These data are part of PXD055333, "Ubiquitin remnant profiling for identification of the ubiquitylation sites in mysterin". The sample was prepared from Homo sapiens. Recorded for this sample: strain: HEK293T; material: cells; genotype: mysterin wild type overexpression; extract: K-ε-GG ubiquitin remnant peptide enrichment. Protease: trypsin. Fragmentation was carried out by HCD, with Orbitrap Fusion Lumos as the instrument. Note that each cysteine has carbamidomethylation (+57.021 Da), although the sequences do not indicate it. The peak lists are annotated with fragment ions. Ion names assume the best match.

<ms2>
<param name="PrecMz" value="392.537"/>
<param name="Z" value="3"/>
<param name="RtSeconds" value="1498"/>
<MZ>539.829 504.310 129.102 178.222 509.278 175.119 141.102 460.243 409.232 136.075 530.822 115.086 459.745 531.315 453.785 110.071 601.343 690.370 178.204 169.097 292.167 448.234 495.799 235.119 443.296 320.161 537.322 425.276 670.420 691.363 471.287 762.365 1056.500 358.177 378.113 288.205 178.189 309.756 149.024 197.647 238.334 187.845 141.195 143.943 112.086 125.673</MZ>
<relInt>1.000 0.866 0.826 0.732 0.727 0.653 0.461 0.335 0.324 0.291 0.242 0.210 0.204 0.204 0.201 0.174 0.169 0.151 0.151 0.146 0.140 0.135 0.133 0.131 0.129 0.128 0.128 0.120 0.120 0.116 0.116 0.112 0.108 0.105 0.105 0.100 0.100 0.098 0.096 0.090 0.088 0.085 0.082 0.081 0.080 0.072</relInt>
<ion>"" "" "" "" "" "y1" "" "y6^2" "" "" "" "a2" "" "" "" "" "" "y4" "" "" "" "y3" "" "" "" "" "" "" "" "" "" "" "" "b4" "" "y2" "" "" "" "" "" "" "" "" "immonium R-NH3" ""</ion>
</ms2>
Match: AANTQK(gg)CIR, 99%
Modifications: a diglycine remnant of ubiquitin on K6
Monoisotopic mass: 1174.5877 Da
Matched intensity: 16%
Bonds covered: 6 of 8
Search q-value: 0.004
Organism: Homo sapiens